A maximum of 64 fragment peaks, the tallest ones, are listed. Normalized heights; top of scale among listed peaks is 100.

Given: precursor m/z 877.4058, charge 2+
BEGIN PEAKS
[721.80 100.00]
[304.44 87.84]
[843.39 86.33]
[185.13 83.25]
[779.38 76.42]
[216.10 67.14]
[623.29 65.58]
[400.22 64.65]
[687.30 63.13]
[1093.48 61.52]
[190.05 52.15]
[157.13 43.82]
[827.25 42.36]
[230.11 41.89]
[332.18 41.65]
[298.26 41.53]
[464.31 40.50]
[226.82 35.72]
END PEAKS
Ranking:
  LASQNFSYGVTEM(+15.99)YK - fairly high, 90%
Mods: oxidation on M13
Formula: C78H116N18O26S
Cleavages seen: 5 of 14
From protein: L-2-hydroxyglutarate dehydrogenase, mitochondrial (L2HGDH, Q9H9P8)
Measured neutral mass: 1752.797 Da
Marked peaks: 687.30 (y5), 843.39 (y7), 1093.48 (y9), 185.13 (b2), 400.22 (b4), 157.13 (a2)

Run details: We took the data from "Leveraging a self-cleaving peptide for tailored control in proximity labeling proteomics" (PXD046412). Derived from Homo sapiens. Sample details: material: cells; extract: streptavidin pull-down of biotinylated proteins. The protein sample was treated with trypsin for digestion. Spectrometer: Q Exactive HF. The software merged each recognised isotope cluster into one peak at charge 1.